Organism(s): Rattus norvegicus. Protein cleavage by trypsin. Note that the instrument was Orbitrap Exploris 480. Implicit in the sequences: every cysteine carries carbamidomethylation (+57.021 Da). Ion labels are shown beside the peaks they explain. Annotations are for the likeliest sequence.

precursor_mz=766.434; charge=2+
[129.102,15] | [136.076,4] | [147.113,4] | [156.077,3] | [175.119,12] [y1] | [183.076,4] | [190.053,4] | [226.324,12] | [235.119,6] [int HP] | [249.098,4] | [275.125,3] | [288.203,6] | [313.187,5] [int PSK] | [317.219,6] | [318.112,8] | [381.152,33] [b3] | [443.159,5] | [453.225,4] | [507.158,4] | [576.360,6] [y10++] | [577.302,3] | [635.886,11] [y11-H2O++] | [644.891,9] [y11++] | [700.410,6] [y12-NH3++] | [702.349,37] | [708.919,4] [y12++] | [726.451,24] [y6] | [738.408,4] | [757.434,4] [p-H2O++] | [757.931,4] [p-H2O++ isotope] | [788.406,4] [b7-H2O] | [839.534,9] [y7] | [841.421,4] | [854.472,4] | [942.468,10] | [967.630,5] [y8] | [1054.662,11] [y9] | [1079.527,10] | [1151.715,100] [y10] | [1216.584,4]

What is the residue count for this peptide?
13 residues.

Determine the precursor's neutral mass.
1530.853 Da, which is the difference m/z − 1.00728 multiplied by 2.

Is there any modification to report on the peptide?
No, nothing to report.

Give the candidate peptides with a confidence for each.
DQHPSKIPVIIER
Reliability: 98%
Alternative assignments: none

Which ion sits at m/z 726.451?
m/z 726.451 = y6; the last 6 residues (PVIIER), charge 1+.

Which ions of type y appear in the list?
y1, y6, y7, y8, y9, y10, y11 and y12.